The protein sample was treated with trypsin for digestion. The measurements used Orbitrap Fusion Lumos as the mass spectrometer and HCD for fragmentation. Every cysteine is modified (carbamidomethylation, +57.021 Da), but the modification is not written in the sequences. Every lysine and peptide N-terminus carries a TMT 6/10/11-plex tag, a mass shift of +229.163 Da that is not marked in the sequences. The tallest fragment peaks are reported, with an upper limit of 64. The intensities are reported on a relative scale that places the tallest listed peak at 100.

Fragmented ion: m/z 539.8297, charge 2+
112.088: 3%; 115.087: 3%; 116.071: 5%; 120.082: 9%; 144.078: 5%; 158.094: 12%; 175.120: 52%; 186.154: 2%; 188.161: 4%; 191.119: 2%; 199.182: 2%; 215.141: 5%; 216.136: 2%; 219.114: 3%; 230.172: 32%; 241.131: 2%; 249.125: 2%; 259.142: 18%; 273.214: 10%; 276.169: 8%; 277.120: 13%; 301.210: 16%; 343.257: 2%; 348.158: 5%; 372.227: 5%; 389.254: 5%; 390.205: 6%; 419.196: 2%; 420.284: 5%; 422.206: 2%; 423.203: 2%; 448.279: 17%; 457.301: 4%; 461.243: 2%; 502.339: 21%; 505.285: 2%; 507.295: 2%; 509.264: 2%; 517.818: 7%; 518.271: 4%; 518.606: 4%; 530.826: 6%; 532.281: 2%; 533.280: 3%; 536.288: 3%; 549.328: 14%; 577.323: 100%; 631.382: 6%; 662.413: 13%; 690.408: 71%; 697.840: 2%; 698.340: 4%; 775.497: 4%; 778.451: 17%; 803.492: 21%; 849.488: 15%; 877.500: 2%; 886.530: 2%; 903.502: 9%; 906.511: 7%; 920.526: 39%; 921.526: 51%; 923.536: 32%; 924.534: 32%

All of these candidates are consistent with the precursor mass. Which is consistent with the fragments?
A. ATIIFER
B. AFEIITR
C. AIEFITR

Candidate B. Matches among the b and y ions: 4 for A, 11 for B and 7 for C.

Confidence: secure
Assigned peaks: R-17 immonium 112.088, F immonium 120.082, y_1-17 158.094, y_1 175.120, IT internal 215.141, intact tag 230.172, FE-28 internal 249.125, y_2-17 259.142, a_1 273.214, y_2 276.169, FE internal 277.120, b_1 301.210, y_3-17 372.227, y_3 389.254, FEI internal 390.205, a_2 420.284, b_2 448.279, y_4 502.339, prec-18^2 530.826, a_3 549.328, b_3 577.323, y_5 631.382, a_4 662.413, b_4 690.408, a_5 775.497, y_6 778.451, b_5 803.492, b_6-18 886.530